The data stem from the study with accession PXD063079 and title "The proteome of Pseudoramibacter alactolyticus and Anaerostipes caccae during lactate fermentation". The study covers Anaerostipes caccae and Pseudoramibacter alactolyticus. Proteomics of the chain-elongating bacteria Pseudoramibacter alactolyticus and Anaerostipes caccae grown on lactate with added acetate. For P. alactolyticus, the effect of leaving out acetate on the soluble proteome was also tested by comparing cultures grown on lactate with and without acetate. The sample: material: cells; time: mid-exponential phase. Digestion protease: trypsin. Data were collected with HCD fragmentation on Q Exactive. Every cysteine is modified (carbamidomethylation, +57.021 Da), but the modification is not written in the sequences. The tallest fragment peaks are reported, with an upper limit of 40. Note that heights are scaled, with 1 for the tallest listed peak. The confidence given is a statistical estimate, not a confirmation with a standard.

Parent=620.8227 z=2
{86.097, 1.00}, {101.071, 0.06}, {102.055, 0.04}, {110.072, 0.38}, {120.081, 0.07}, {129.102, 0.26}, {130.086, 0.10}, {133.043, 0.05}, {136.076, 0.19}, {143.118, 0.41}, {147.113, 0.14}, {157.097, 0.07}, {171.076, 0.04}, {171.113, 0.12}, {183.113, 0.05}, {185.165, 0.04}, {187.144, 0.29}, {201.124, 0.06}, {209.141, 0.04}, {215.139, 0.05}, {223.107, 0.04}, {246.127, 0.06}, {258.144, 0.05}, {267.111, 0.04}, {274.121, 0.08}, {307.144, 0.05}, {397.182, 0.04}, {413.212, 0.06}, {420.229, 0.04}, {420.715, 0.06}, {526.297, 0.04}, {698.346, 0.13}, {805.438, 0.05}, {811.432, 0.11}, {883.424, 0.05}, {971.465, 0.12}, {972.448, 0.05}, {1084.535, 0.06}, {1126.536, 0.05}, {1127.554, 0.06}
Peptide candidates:
* GVICLGDIHEK (confident, 99%)
PTMs: only the fixed ones
Formula: C53H89N15O17S
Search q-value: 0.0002
Protein: Oxidoreductase, NAD-binding domain protein (ANACAC_00517, B0MAE2)
Protein positions: 254-264
Neutral mass: 1239.631 Da
Order taken from the database: G1-V2, G6-D7, H9-E10
Fragment assignments:
- 86.10: immonium L/I
- 102.06: immonium E
- 110.07: immonium H
- 129.10: a(2)
- 130.09: y(1)-NH3
- 133.04: immonium C(cam)
- 143.12: LG-CO internal
- 147.11: y(1)
- 157.10: b(2)
- 171.11: LG internal
- 246.13: IC-CO internal
- 258.14: y(2)-H2O
- 267.11: HE internal
- 274.12: IC internal
- 413.21: y(3)
- 526.30: y(4)
- 698.35: y(6)
- 811.43: y(7)
- 971.47: y(8)
- 1084.54: y(9)